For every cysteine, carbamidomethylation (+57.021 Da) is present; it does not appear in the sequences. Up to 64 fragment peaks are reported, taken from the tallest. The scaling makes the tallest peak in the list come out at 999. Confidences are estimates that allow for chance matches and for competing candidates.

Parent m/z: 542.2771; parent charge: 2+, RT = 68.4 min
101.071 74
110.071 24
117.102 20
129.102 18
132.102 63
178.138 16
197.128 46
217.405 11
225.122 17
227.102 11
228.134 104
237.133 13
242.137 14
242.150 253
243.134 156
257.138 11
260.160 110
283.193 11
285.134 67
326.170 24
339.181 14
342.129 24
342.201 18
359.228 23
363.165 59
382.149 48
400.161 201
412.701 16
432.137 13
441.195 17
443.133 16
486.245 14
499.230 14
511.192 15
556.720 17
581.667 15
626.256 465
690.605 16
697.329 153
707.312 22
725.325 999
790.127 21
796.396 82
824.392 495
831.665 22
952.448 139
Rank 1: HFDPEVVQI
Reliability: firm
Elemental formula: C50H74N12O15
Precursor error: -0.0 ppm
Bonds covered: 6 of 8
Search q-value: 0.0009
Protein: MAP3K12-binding inhibitory protein 1 (MBIP, Q9NS73)
Residues: 144-152
Organism: Homo sapiens
Neutral mass: 1082.540 Da
Stretches of unproven order: H1-F2, P4-E5
Explained peaks: 725.325 -> b6; 824.392 -> b7; 626.256 -> b5; 242.150 -> y2-18; 400.161 -> b3; 243.134 -> y2-17; 697.329 -> a6; 952.448 -> b8; 260.160 -> y2; 228.134 -> int(VQ); 796.396 -> a7; 101.071 -> imm Q; 285.134 -> b2; 132.102 -> y1; 363.165 -> b6^2+; 382.149 -> b3-18; 110.071 -> imm H; 342.129 -> int(DPE); 326.170 -> int(PEV); 359.228 -> y3; 707.312 -> b6-18; 342.201 -> y3-17; 441.195 -> int(DPEV); 412.701 -> b7^2+; 257.138 -> a2; 227.102 -> int(PE)

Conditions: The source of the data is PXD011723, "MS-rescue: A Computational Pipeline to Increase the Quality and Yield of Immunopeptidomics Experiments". Sample: Homo sapiens. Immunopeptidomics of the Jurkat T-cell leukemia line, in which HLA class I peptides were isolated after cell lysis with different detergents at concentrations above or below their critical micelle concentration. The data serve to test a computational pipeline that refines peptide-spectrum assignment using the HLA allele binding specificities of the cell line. Proteolytic digestion was not part of the sample preparation. Analysis was carried out on Orbitrap Fusion Lumos.